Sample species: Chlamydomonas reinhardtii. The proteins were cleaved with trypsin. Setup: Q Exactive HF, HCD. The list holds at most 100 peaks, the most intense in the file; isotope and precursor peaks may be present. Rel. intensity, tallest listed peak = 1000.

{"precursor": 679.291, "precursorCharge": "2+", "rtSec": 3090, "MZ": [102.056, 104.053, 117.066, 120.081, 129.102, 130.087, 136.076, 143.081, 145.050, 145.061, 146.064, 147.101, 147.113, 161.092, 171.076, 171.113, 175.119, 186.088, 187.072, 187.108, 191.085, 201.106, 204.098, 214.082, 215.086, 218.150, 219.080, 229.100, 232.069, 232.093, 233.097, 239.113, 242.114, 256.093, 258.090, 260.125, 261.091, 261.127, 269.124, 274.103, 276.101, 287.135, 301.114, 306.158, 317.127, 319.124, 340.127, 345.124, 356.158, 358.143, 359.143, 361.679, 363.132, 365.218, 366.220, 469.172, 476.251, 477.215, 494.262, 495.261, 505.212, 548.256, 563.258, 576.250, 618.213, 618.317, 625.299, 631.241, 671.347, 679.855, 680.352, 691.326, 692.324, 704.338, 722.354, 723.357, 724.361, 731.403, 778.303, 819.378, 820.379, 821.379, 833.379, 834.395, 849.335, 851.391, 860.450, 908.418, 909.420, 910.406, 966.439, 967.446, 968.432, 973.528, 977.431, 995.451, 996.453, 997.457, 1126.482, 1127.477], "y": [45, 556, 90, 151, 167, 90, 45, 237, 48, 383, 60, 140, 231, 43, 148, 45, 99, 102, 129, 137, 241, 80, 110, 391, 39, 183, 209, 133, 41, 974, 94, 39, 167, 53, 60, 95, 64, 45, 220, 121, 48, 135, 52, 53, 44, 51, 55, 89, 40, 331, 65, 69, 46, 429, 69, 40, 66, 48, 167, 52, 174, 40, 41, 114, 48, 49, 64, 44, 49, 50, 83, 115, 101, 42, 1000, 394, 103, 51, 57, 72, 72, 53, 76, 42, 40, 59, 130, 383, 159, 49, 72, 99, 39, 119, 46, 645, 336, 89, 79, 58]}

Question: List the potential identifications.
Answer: {"SGSMSGEPMEFAK": 0.99}

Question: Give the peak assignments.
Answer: 722.354 -> y6, 232.093 -> b3, 995.451 -> y9, 104.053 -> Imm-M, 365.218 -> y3, 723.357 -> y6 isotope, 214.082 -> b3-H2O, 908.418 -> y8, 145.061 -> b2, 996.453 -> y9 isotope, 358.143 -> int EPM, 191.085 -> int SM-CO, 147.113 -> y1, 219.080 -> int SM, 218.150 -> y2, 505.212 -> int PMEF, 129.102 -> y1-H2O, 494.262 -> y4, 909.420 -> y8 isotope, 120.081 -> Imm-F, 229.100 -> int PM, 187.072 -> int GE, 274.103 -> int SGE, 576.250 -> int PMEFA, 204.098 -> a3, 724.361 -> y6 2nd isotope, 233.097 -> int ME-CO, 117.066 -> a2, 130.087 -> y1-NH3, 997.457 -> y9 2nd isotope, 345.124 -> b4-H2O, 201.106 -> int PM-CO, 1126.482 -> y10, 833.379 -> y7-H2O, 366.220 -> y3 isotope, 361.679 -> y6^2+, 476.251 -> y4-H2O, 359.143 -> int EPM isotope, 261.091 -> int ME, 625.299 -> y5, 258.090 -> int GSM-H2O, 146.064 -> b2 isotope, 851.391 -> y7, 1127.477 -> y10 isotope, 256.093 -> int SGE-H2O, 495.261 -> y4 isotope, 618.213 -> b7-H2O, 276.101 -> int GSM, 977.431 -> y9-H2O, 363.132 -> b4, 102.056 -> Imm-E, 704.338 -> y6-H2O, 215.086 -> b3-H2O isotope

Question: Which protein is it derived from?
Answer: VWFA domain-containing protein (CHLRE_08g364300v5, A0A2K3DGS4), residues 333 to 345.